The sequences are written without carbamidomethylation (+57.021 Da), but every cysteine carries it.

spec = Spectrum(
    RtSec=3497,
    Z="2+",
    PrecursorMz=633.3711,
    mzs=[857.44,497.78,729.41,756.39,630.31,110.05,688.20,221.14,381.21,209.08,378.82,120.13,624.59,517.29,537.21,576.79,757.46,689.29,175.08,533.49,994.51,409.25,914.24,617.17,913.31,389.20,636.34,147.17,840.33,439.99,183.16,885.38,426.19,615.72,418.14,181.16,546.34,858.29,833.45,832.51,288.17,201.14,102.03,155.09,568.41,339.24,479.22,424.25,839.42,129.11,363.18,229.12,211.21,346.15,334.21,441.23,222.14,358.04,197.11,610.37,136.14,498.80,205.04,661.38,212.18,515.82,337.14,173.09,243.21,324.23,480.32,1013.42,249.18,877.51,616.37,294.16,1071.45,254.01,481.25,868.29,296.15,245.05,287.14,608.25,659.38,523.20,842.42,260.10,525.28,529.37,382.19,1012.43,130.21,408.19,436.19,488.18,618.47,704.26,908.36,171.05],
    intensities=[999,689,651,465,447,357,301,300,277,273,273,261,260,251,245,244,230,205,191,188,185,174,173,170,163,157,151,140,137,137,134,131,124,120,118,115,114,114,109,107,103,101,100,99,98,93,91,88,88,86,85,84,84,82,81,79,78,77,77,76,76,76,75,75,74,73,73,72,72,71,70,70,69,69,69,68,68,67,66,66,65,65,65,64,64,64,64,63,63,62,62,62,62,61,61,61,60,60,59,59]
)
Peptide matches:
  LSAHQVLQTLR | very strong
Modified residues: none | Molecular formula: C55H96N18O16 | Calculated mass: 1264.7252 Da | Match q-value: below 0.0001 | Neutral mass: 1264.728 Da
Explained peaks: y1 at 175.08; y2 at 288.17; y3 at 389.20; y4 at 517.29; y5 at 630.31; y6 at 729.41; y7 at 857.44; y8 at 994.51; y8++ at 497.78; y9++ at 533.49; y10++ at 576.79; b2 at 201.14; b4 at 409.25; b5 at 537.21; b6 at 636.34; b8 at 877.51; y7-H2O at 839.42; b3-H2O at 254.01; a2 at 173.09; a4 at 381.21; a6 at 608.25; prec-H2O++ at 624.59; imm H at 110.05; y7 M+1 at 858.29

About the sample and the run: This one is from Salmonella phage SPN3US. Recorded for this sample: material: cells; medium: M9CA medium with glucose. Protein cleavage by trypsin. Instrument | Orbitrap Fusion Lumos. Fragment masses are of low resolution, good to about 0.5 m/z.